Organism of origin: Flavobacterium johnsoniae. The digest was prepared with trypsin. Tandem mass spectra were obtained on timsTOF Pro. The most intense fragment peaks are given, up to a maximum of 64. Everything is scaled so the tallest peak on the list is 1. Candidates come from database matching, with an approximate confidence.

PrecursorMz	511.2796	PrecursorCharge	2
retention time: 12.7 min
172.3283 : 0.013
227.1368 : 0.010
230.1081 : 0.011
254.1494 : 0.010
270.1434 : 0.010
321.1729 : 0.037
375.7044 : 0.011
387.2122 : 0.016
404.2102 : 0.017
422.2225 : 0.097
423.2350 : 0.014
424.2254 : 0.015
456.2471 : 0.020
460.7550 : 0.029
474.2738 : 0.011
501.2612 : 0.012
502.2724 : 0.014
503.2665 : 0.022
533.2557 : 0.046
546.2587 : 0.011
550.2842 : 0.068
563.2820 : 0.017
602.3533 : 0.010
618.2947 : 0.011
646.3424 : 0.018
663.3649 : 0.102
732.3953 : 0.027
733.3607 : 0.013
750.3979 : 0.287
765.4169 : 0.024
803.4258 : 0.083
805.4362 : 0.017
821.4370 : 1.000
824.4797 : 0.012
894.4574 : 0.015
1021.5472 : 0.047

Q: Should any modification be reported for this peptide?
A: No, none.

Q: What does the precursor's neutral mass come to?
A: The neutral mass is 1020.545 Da, from (m/z − 1.00728) × 2.

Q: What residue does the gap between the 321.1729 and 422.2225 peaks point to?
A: The gap is 101.0496, which matches threonine (T), residue mass 101.0477.

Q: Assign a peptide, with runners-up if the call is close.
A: TVASLQTSSK
Certainty: 0.99
Could also be: none close

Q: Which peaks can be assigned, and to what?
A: [(254.15, "b3-H2O"), (321.17, "y3"), (375.70, "y7++"), (404.21, "y4-H2O"), (422.22, "y4"), (460.76, "y9++"), (502.27, "precursor-H2O++"), (533.26, "y5-NH3"), (550.28, "y5"), (646.34, "y6-NH3"), (663.36, "y6"), (732.40, "y7-H2O"), (733.36, "y7-NH3"), (750.40, "y7"), (803.43, "y8-H2O"), (821.44, "y8"), (1021.55, "precursor")]
Further peaks fit a co-eluting peptide: KEYAALEAK/2 at m/z 511.78, with b5 563.28, y6 602.35, y7 765.42, y8 894.46